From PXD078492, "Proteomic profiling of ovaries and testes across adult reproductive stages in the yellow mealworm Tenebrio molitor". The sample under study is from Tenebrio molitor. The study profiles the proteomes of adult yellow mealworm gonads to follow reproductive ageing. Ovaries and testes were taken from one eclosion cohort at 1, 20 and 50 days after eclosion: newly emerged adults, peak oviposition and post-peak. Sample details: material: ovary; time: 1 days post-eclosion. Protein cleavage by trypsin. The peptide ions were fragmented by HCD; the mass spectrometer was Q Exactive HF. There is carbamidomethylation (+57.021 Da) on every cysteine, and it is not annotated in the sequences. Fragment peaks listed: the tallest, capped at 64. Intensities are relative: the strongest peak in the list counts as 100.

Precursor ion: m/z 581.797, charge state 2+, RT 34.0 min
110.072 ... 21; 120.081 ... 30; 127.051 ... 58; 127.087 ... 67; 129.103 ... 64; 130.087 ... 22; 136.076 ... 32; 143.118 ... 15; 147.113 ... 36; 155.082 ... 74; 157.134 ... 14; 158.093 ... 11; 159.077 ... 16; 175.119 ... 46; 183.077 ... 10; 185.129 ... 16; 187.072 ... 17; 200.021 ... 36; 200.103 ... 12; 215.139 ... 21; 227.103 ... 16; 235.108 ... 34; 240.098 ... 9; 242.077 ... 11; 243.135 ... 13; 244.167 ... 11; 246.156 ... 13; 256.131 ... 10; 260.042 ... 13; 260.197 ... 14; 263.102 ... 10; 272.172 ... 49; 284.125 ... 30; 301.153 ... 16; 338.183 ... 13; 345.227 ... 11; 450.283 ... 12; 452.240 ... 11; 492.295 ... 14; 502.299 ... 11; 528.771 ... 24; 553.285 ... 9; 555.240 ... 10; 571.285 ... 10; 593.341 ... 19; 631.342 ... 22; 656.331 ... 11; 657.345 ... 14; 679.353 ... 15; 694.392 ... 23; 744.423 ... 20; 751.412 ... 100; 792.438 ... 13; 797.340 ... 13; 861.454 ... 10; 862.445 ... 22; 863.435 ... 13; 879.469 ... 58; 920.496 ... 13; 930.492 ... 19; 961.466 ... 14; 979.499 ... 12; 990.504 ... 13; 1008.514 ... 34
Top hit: GPEQGTTFVAR, 99%
Modifications: none
Formula: C50H79N15O17
Monoisotopic mass: 1161.5778 Da
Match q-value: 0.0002
Protein match: Galactose mutarotase (GEV33_001956, A0A8J6LPR6)
Residues: 175-185
Organism: Tenebrio molitor
Measured neutral mass: 1161.579 Da
Assignments: imm(F) = 120.081, a2 = 127.087, b2 = 155.082, y1-NH3 = 158.093, internal GT = 159.077, y1 = 175.119, internal PE = 227.103, y2 = 246.156, a3 = 256.131, b3 = 284.125, y3 = 345.227, y4 = 492.295, y10 2+ = 553.285, y5 = 593.341, y6 = 694.392, y7 = 751.412, y8-H2O = 861.454, y8-NH3 = 862.445, y8 = 879.469, y9-H2O = 990.504, y9 = 1008.514